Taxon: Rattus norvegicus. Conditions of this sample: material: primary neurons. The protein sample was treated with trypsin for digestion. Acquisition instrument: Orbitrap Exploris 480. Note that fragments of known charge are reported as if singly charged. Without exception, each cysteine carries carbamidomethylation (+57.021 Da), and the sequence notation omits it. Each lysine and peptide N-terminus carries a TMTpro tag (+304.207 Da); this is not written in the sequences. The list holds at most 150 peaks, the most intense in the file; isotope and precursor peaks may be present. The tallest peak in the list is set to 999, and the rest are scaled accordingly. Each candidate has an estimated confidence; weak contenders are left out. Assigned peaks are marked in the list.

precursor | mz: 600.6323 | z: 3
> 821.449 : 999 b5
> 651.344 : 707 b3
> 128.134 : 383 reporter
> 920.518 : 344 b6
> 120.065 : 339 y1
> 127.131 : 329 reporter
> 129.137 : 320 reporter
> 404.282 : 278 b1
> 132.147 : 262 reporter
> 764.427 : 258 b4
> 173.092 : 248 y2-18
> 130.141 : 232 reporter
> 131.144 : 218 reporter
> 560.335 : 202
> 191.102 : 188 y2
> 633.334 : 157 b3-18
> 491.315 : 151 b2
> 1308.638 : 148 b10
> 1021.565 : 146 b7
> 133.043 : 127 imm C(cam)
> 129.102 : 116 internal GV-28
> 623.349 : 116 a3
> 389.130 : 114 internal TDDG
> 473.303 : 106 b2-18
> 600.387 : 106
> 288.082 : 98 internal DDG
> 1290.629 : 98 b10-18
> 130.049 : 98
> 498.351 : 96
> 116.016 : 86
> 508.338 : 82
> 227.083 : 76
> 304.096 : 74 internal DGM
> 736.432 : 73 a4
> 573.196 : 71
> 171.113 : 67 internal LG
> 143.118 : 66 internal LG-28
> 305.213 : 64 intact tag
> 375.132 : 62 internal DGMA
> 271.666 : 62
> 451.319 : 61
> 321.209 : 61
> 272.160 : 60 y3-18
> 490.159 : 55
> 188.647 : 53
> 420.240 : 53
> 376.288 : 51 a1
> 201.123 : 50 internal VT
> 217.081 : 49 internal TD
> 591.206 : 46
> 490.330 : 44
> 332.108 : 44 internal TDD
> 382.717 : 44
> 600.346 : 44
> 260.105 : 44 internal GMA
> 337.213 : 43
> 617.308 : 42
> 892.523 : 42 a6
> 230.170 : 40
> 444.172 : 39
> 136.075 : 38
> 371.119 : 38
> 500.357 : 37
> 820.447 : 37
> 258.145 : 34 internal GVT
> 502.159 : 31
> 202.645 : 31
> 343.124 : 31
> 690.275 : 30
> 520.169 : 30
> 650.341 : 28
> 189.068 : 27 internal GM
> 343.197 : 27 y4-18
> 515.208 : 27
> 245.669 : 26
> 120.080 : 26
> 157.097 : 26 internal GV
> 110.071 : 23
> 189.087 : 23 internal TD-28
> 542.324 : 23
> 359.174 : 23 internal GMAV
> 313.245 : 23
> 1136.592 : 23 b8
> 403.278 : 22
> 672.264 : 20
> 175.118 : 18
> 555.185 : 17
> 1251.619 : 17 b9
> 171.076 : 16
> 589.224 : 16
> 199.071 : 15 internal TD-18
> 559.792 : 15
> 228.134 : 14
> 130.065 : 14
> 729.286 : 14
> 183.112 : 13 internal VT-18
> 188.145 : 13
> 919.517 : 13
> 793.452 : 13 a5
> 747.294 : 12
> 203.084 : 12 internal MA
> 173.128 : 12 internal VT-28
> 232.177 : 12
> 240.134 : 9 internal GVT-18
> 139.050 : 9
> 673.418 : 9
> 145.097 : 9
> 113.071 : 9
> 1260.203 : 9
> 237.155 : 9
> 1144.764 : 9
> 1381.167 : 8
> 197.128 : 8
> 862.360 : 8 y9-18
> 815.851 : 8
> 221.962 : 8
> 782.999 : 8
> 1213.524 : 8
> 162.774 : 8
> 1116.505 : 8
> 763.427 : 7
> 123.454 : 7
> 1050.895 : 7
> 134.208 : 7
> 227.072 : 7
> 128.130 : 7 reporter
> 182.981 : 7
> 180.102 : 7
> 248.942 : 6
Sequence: VSCLGVTDDGMAVAT [almost certain, 99%]
PTMs: only the fixed ones; Formula: C68[13C]7H127N17[15N]2O27S2; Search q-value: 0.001; Precursor neutral mass: 1798.875 Da